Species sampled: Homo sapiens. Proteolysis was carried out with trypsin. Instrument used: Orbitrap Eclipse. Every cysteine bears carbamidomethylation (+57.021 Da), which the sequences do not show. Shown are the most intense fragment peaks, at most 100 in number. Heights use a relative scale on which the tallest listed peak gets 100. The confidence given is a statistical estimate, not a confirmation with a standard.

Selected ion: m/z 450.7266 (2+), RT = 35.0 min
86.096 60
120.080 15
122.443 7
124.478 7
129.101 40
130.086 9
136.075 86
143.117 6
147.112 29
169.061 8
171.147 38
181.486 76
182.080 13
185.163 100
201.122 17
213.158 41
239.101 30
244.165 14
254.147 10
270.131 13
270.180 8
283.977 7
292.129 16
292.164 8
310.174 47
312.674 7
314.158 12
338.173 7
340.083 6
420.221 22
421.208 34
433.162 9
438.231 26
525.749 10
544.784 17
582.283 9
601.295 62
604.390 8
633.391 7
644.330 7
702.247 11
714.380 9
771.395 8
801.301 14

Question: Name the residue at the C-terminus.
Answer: K, lysine.

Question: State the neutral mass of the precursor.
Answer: Subtract 1.00728 from the m/z and multiply the result by 2: 899.439 Da.

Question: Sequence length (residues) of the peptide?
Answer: 7 residues long.

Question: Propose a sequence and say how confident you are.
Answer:
#1 EGLYQYK: almost certain, 99%

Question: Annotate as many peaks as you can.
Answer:
ion	m/z
y(1) +K	147.11
y(2) +Y	310.17
y(3) +Q	438.23
y(4) +Y	601.30
y(5) +L	714.38
y(6) +G	771.40
y(1)-H2O	129.10
y(1)-NH3	130.09
y(2)-H2O	292.16
y(3)-H2O	420.22
y(3)-NH3	421.21
b(2)-H2O	169.06
imm(L/I)	86.10
imm(Y)	136.08

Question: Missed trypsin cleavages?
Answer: None were missed.